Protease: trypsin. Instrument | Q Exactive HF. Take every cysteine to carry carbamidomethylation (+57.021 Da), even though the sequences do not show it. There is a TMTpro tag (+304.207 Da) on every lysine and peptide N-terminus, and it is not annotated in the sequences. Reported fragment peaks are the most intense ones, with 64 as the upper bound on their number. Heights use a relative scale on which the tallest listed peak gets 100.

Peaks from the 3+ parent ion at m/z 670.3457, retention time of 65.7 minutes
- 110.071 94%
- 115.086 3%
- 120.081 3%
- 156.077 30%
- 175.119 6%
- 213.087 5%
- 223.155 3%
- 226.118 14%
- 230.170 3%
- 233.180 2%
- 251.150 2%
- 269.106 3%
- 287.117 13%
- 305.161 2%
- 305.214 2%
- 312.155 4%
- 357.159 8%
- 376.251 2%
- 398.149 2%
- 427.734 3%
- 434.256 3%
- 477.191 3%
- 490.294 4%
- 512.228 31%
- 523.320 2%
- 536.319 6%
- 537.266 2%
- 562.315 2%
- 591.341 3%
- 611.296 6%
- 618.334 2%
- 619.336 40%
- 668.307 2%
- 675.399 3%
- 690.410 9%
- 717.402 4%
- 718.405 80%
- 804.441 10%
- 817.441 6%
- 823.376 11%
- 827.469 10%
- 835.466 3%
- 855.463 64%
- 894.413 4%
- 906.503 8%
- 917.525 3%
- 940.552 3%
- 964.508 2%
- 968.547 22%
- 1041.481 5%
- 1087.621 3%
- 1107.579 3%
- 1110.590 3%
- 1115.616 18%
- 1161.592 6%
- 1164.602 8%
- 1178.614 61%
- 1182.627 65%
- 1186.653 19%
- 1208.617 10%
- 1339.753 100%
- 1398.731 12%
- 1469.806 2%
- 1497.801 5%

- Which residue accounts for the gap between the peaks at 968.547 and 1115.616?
  A gap of 147.069 fits phenylalanine (F), residue mass 147.068.

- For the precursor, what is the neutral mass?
  2008.015 Da [(m/z − 1.00728) × 3].

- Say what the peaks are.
  156.077 y1+ +H, 287.117 y2+ +M, 512.228 y4+ +PQ, 611.296 y5+ +V, 823.376 y7+ +PD, 894.413 y8+ +A, 1041.481 y9+ +F, 490.294 b3+ +GGA, 619.336 b4+ +E, 718.405 b5+ +V, 855.463 b6+ +H, 968.547 b7+ +I, 1115.616 b8+ +F, 1186.653 b9+ +A, 1398.731 b11+ +PD, 1497.801 b12+ +V, 269.106 y2-H2O+, 398.149 y3-NH3+, 591.341 a4+, 690.410 a5+, 827.469 a6+, 940.552 a7+, 1087.621 a8+, 1469.806 a12+, 213.087 int(PD), 223.155 int(HI-CO), 226.118 int(PQ), 251.150 int(HI), 312.155 int(PDV), 357.159 int(PQM), 537.266 int(PDVPQ), 668.307 int(PDVPQM), 110.071 imm H, 120.081 imm F, 305.214 cleaved tag

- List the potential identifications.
  GGAEVHIFAPDVPQMH (99%)

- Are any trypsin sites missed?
  No missed sites.